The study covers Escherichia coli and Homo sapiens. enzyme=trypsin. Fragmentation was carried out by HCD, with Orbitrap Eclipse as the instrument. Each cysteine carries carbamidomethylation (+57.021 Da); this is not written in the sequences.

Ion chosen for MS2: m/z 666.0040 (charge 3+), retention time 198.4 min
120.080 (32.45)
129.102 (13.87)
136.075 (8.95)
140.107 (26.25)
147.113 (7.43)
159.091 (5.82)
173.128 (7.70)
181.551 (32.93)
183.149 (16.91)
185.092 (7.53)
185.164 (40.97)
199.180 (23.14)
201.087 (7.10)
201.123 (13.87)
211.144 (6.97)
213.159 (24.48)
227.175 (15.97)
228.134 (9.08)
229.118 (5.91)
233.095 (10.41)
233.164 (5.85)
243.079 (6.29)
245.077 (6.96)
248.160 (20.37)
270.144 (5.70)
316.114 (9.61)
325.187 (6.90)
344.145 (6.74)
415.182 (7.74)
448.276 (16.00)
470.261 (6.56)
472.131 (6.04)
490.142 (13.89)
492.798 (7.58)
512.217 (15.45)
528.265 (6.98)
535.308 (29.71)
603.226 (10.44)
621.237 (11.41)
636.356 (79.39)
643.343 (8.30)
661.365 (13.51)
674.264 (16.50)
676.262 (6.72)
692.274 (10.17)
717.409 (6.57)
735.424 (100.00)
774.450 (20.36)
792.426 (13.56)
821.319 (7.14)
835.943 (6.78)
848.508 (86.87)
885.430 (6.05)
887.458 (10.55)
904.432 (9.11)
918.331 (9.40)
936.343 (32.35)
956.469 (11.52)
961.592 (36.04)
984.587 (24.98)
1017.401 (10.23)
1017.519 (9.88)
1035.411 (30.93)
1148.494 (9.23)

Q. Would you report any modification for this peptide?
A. No, there is none to report.

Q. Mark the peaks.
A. 129.102 [y1-H2O], 147.113 [y1], 173.128 [internal VT-CO], 185.164 [internal VI-CO], 199.180 [internal II-CO], 201.087 [internal AE], 201.123 [internal VT], 213.159 [internal VI], 227.175 [internal II], 233.095 [a2], 243.079 [b2-H2O], 245.077 [internal ED], 248.160 [y2], 316.114 [internal AED], 344.145 [internal EDV], 415.182 [internal AEDV], 448.276 [y4], 490.142 [b4-H2O], 535.308 [y5], 603.226 [b5-H2O], 621.237 [b5], 636.356 [y6], 674.264 [b6-H2O], 692.274 [b6], 717.409 [y7-H2O], 735.424 [y7], 821.319 [b7], 848.508 [y8], 918.331 [b8-H2O], 936.343 [b8], 961.592 [y9], 1017.401 [b9-H2O], 1035.411 [b9], 1148.494 [b10]

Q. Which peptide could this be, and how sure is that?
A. EMSCIAEDVIIVTSSLTK
Estimated probability: 0.99
Alternative assignments: none in contention

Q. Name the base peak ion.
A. The signal at m/z 735.424 corresponds to y7, namely the last 7 residues (VTSSLTK), charge 1+.

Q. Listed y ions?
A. y1, y2, y4, y5, y6, y7, y8 and y9.

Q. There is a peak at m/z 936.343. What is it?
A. That's b8 at m/z 936.343, in other words the first 8 residues (EMSCIAED), charge 1+.

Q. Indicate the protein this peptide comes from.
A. Coatomer subunit gamma-1 (COPG1, Q9Y678, Homo sapiens), residues 94 to 111.